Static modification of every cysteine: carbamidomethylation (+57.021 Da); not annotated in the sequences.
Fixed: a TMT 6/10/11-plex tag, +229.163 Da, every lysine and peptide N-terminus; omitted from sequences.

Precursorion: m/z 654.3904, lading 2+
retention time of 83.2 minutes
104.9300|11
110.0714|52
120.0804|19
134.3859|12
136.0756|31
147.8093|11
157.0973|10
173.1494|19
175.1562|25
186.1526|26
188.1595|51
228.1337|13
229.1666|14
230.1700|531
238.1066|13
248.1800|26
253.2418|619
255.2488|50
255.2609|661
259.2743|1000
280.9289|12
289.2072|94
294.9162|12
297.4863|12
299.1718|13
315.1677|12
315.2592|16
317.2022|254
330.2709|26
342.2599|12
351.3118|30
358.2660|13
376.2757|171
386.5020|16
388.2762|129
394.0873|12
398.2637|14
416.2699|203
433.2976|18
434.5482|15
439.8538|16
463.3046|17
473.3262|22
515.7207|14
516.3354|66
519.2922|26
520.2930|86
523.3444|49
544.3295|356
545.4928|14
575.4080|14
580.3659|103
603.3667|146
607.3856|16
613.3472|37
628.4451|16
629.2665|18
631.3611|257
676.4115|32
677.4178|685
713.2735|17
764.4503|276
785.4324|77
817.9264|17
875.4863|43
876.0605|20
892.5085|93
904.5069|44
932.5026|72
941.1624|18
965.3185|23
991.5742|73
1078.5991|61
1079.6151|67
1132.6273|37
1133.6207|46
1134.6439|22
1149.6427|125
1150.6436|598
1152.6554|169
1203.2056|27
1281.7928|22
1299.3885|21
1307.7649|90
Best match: SVQSPGFK (prob. 99%)
Theoretical neutral mass: 1306.7651 Da | Backbone bonds with an ion: 7 of 7 | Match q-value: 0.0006 | Protein: ADP-ribosylation factor-like protein 3 (MGAL_10B044394, A0A8B6ELF4) | Location: 55-62 | Organism: Mytilus galloprovincialis | Neutral mass: 1306.766 Da
What each peak is: 120.0804 (immonium F), 230.1700 (cleaved tag), 289.2072 (a1), 315.1677 (int. VQS), 317.2022 (b1), 358.2660 (y1-H2O), 376.2757 (y1), 388.2762 (a2), 398.2637 (b2-H2O), 416.2699 (b2), 516.3354 (a3), 523.3444 (y2), 544.3295 (b3), 580.3659 (y3), 603.3667 (a4), 613.3472 (b4-H2O), 631.3611 (b4), 677.4178 (y4), 764.4503 (y5), 785.4324 (b6), 875.4863 (y6-NH3), 892.5085 (y6), 904.5069 (a7), 932.5026 (b7), 991.5742 (y7), 1307.7649 (precursor)

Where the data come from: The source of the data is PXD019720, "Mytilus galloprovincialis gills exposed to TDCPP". Species of origin: Mytilus galloprovincialis. Experimental condition: run type: fraction series; material: gills; mixed conditions: control, solvent control (acetone) and TDCPP 10 µg/L at 7 and 28 days; extract: high pH reversed-phase peptide fraction; fraction: fraction 7. Enzymatic digestion was performed using trypsin. Instrument | LTQ Orbitrap Elite.